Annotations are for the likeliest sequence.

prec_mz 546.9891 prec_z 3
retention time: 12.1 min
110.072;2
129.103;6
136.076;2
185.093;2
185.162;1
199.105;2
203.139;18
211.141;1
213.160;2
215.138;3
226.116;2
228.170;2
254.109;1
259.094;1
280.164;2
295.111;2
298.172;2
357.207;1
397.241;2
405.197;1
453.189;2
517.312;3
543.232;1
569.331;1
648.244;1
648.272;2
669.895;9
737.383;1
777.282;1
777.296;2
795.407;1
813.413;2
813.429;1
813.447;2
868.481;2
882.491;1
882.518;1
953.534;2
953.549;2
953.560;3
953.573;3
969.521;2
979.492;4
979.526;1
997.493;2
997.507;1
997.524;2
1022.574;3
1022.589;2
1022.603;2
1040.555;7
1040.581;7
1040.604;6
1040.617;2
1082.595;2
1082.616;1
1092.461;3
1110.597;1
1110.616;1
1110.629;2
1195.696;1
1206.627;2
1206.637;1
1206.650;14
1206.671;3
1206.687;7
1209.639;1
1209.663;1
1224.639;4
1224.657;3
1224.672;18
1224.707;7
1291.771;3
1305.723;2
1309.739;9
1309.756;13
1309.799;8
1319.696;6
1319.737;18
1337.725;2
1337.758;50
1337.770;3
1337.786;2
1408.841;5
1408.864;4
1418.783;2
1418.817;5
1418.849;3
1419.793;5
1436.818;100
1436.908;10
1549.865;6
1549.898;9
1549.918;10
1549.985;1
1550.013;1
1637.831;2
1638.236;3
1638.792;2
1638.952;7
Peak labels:
mz,ion
203.139,y2 +IA
228.170,b2 +VK
357.207,b3 +E
882.518,b7
953.549,b8 +A
1040.581,b9 +S
569.331,b10++ +P
1224.672,b11 +S
1337.758,b12 +I
1436.818,b13 +V
1549.898,b14 +I
868.481,y9-NH3
211.141,b2-NH3
1022.574,b9-H2O
1206.650,b11-H2O
1319.737,b12-H2O
1418.817,b13-H2O
1419.793,b13-NH3
1309.756,a12
1638.952,precursor
185.093,internal SP
213.160,internal IV
397.241,internal PSIV
Candidate peptides: {"VKELQRQASPSIVIA": 0.99}
Chemical formula: C72H127N21O22
Monoisotopic mass: 1637.9465 Da
Mass error: -0.6 ppm
Share of listed intensity explained: 56%
Bond coverage: 10 of 14
Source protein: Ras-related protein Rab-5B (RAB5B, P61020)
Residues: 115-129
Species: Homo sapiens
Measured neutral mass: 1637.945 Da

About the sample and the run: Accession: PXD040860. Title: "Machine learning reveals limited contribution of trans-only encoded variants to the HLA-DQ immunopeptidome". Sample origin: Homo sapiens. Digestion: none; peptides measured without protease treatment. Data were collected on TripleTOF 5600.